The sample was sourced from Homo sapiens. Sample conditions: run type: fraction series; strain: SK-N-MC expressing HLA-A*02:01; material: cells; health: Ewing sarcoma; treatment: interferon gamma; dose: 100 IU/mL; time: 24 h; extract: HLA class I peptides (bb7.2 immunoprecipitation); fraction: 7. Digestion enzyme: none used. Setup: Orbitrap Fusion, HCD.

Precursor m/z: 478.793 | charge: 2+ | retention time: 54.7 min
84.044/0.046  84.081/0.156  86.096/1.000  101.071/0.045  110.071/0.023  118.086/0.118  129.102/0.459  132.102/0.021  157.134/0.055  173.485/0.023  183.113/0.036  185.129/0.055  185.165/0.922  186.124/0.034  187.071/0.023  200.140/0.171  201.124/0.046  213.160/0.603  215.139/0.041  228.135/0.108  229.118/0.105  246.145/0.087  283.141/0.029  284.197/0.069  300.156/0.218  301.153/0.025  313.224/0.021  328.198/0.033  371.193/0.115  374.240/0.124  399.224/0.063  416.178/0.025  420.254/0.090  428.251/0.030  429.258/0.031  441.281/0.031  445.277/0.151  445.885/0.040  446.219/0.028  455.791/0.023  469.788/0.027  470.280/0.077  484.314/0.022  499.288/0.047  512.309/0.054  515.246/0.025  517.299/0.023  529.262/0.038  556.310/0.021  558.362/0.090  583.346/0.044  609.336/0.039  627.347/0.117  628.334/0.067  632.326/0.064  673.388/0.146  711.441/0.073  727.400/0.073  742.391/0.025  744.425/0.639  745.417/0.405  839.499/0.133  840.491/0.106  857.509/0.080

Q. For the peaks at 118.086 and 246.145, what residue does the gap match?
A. Delta = 128.059; match: glutamine (Q) (residue mass 128.059).

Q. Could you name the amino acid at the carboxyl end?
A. Valine, i.e. V.

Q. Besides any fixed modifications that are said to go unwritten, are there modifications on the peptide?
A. Nope.

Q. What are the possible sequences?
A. VLADIAKQV
Conf.: very high

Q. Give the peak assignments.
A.
- y1, 118.086
- y2, 246.145
- y3, 374.240
- y4, 445.277
- y5, 558.362
- y6, 673.388
- y7, 744.425
- y8, 857.509
- y8²⁺, 429.258
- b2, 213.160
- b3, 284.197
- b4, 399.224
- b5, 512.309
- b6, 583.346
- b7, 711.441
- b8, 839.499
- b8²⁺, 420.254
- y2-H2O, 228.135
- y2-NH3, 229.118
- y4-NH3, 428.251
- y7-NH3, 727.400
- y8-NH3, 840.491
- a2, 185.165
- a5, 484.314
- p-H2O²⁺, 469.788
- p-NH3²⁺, 470.280
- internal LA-CO, 157.134
- internal LA, 185.129
- internal AD, 187.071
- internal AK, 200.140
- internal LAD, 300.156
- internal IAK, 313.224
- internal AKQ, 328.198
- internal ADIA, 371.193
- internal IAKQ, 441.281
- imm Q-NH3, 84.044
- imm K-NH3, 84.081
- imm L/I, 86.096
- imm Q, 101.071

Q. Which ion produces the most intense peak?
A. Ion: imm L/I. m/z: 86.096. Corresponds to the immonium ion of leucine or isoleucine.

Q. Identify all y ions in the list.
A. y1, y2, y3, y4, y5, y6, y7 and y8.

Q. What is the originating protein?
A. La-related protein 7 (LARP7, Q4G0J3), residues 34 to 42.

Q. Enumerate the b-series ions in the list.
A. b2, b3, b4, b5, b6, b7 and b8.